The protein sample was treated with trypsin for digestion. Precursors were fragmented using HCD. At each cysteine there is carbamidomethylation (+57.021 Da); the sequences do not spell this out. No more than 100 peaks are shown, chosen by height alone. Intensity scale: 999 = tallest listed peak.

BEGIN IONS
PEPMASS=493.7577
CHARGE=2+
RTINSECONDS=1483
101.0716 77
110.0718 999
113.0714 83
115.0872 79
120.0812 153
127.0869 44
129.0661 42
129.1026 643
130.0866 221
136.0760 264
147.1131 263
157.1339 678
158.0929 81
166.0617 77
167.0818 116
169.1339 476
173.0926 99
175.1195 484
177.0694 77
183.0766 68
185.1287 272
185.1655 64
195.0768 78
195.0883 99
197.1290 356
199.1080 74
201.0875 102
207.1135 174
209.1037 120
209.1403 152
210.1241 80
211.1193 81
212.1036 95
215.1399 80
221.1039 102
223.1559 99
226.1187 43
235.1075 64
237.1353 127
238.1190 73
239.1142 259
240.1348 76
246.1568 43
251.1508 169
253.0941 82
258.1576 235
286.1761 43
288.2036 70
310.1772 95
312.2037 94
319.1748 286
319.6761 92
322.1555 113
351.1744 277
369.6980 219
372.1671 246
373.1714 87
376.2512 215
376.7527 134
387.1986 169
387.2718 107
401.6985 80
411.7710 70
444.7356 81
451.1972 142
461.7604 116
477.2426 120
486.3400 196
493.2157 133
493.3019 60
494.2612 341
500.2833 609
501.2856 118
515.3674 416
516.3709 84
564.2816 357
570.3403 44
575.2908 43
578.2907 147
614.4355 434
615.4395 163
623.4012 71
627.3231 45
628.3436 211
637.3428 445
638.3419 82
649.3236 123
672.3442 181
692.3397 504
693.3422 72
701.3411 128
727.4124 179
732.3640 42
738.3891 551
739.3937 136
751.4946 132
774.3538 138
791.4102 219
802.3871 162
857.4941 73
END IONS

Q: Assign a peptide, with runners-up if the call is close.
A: ALTHLEM(+15.99)R
Estimated confidence: 0.99

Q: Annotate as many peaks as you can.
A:
ion	m/z
imm H	110.0718
a2	157.1339
y1-NH3	158.0929
y1	175.1195
b2	185.1287
y2-CH4SO	258.1576
b3	286.1761
y5-CH4SO++	319.1748
y5-CH4SO++ M+1	319.6761
y2	322.1555
y5++	351.1744
y6-CH4SO++	369.6980
y3-CH4SO	387.1986
y6++	401.6985
y3	451.1972
precursor-CH4SO++	461.7604
y4-CH4SO	500.2833
y4-CH4SO M+1	501.2856
y4	564.2816
y5-CH4SO	637.3428
y5-CH4SO M+1	638.3419
y5	701.3411
y6-CH4SO	738.3891
y6-CH4SO M+1	739.3937
y6	802.3871

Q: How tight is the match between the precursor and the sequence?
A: m/z (calc) = 493.7580; error = -0.7 ppm.

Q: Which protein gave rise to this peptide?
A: Metastasis-associated protein MTA2 (MTA2, O94776, Homo sapiens), residues 619 to 626.

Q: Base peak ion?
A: It is imm H at m/z 110.0718: the immonium ion of histidine.

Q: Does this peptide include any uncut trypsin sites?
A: No missed sites.